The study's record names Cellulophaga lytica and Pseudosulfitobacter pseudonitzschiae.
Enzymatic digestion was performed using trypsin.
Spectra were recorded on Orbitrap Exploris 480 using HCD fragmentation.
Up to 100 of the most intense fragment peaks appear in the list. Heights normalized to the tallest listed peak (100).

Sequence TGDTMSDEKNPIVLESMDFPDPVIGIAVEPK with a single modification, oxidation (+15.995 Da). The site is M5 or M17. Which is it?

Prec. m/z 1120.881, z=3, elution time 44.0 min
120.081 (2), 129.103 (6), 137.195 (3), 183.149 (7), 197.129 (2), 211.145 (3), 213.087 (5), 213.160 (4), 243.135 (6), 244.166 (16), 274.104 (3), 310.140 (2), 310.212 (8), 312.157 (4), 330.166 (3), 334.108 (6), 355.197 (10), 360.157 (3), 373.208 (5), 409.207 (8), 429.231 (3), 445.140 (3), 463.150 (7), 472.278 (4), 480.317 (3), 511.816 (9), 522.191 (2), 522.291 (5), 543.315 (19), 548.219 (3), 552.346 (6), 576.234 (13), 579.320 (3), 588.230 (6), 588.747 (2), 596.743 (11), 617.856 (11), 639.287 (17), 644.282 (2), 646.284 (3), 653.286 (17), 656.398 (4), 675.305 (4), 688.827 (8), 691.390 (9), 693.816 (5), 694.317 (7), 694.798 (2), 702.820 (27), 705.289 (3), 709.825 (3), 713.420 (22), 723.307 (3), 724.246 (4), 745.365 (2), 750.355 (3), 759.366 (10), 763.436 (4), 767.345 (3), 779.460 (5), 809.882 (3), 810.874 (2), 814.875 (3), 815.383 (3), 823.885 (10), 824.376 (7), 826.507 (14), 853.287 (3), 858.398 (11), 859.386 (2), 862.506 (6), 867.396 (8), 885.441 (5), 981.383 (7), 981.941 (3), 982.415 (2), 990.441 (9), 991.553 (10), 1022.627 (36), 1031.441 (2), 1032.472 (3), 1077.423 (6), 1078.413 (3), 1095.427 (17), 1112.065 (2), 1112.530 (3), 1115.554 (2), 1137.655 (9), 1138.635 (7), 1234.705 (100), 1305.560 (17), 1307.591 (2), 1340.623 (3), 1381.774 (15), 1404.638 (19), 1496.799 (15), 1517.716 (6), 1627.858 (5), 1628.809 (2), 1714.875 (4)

M5 fits b13++ at 702.820, b12 at 1305.560 and b13 at 1404.638; the alternative, M17, fails to. The peptide is TGDTM(+15.99)SDEKNPIVLESMDFPDPVIGIAVEPK; the site is M5.

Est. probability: 99%
Fragment assignments: F immonium = 120.08; y1-H2O = 129.10; int. PI-CO = 183.15; int. PV = 197.13; int. PI = 211.15; int. PD = 213.09; int. IV = 213.16; int. LE = 243.14; y2 = 244.17; b3 = 274.10; int. PDP = 310.14; int. PIV = 310.21; int. DPV = 312.16; int. LES = 330.17; int. SMD = 334.11; y3-H2O = 355.20; int. DFP = 360.16; y3 = 373.21; int. PDPV = 409.21; int. VLES = 429.23; int. ESMD = 463.15; y4 = 472.28; int. PVIGI = 480.32; y10++ = 511.82; b5 = 522.19; int. PDPVI = 522.29; y5 = 543.32; b10++ = 548.22; b11-NH3++ = 588.23; b11++ = 596.74; y12++ = 617.86; b12-H2O++ = 644.28; b12++ = 653.29; y6 = 656.40; y13++ = 691.39; b13-H2O++ = 693.82; b13-H2O++ 13C = 694.32; b13++ = 702.82; y7 = 713.42; b7 = 724.25; b14-H2O++ = 750.36; b14++ = 759.37; b15-H2O++ = 814.88; b15-H2O++ 13C = 815.38; b15++ = 823.89; y8 = 826.51; b8 = 853.29; b16-H2O++ = 858.40; b16++ = 867.40; b9 = 981.38; b18++ = 990.44; y10 = 1022.63; b10-H2O = 1077.42; b10 = 1095.43; y11 = 1137.66; y12 = 1234.71; b12 = 1305.56; y13 = 1381.77; b13 = 1404.64; y14 = 1496.80; b14 = 1517.72; y16 = 1714.88